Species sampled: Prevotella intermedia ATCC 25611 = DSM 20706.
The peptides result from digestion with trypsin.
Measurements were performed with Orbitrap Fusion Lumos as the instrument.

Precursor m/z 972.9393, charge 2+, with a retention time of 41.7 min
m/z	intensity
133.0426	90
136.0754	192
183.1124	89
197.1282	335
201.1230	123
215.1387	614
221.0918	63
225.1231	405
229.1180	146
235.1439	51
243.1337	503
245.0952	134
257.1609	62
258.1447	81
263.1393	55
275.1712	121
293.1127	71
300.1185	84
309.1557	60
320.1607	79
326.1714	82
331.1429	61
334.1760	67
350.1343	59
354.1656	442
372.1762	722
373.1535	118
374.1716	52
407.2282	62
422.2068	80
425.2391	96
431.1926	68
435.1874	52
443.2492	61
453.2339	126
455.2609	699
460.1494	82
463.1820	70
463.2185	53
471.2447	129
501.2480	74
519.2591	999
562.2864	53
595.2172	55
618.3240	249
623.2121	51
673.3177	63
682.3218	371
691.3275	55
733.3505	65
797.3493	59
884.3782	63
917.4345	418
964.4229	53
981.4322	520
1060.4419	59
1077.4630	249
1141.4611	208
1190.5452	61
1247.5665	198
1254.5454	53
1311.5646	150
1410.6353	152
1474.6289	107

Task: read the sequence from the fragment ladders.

For the precursor at m/z 972.9393 in charge state 2+, the neutral mass is 1943.864 Da.

Series: y; read from: C-terminus; start: water plus a proton (19.018):
y2 275.1712: +256.1534 = maybe K + Q; order not shown
y3 422.2068: +147.0356 = M(+15.99)
y4 519.2591: +97.0523 = P
y5 682.3218: +163.0627 = Y
y6 797.3493: +115.0275 = D
y7 884.3782: +87.0289 = S
y8 981.4322: +97.0540 = P
y9 1141.4611: +160.0289 = C(+57.02)
y10 1254.5454: +113.0843 = L/I
y11 1311.5646: +57.0192 = G
y12 1474.6289: +163.0643 = Y
Beyond the last y ion, up to the whole peptide (MH+): 470.24 = an unassigned stretch

The b ladder begins at 1.007 (a proton) and is read from the N-terminus:
b2 243.1337: +242.1264 = maybe E + L/I, or K + N; order not shown
b3 372.1762: +129.0425 = E
b4 471.2447: +99.0685 = V
b6 691.3275: +220.0828 = maybe G + Y; order not shown

Together the steps give [242.1264 Da]EVYGLC(+57.02)PSDYPM(+15.99)[256.1534 Da], with each open stretch written as its mass. L stands for leucine or isoleucine, which have the same mass.

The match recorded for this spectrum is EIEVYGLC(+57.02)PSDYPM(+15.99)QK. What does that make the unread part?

EI accounts for the 242.1264 gap (calc. 242.127).
QK accounts for the 256.1534 gap (calc. 256.154).
Peptide mass: 1943.865 Da (calculated).

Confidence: high, 99%
Peak identities: 133.0426 [Imm-C(cam)], 136.0754 [Imm-Y], 201.1230 [EV-CO internal], 215.1387 [a2], 221.0918 [YG internal], 225.1231 [b2-H2O], 229.1180 [EV internal], 235.1439 [VY-CO internal], 243.1337 [b2], 245.0952 [PM(+15.99) internal], 257.1609 [y2-H2O], 258.1447 [y2-NH3], 263.1393 [VY internal], 275.1712 [y2], 300.1185 [PSD internal], 320.1607 [VYG internal], 331.1429 [GLC(+57.02) internal], 334.1760 [YGL internal], 354.1656 [b3-H2O], 372.1762 [b3], 373.1535 [PM(+15.99)Q internal], 422.2068 [y3], 443.2492 [a4], 453.2339 [b4-H2O], 455.2609 [y4-CH4SO], 460.1494 [C(+57.02)PSD internal], 463.1820 [PSDY internal], 471.2447 [b4], 501.2480 [y4-H2O], 519.2591 [y4], 618.3240 [y5-CH4SO], 673.3177 [b6-H2O], 682.3218 [y5], 691.3275 [b6], 733.3505 [y6-CH4SO], 797.3493 [y6], 884.3782 [y7], 917.4345 [y8-CH4SO], 964.4229 [prec-NH3^2], 981.4322 [y8], 1077.4630 [y9-CH4SO], 1141.4611 [y9], 1190.5452 [y10-CH4SO], 1247.5665 [y11-CH4SO], 1254.5454 [y10], 1311.5646 [y11], 1410.6353 [y12-CH4SO], 1474.6289 [y12]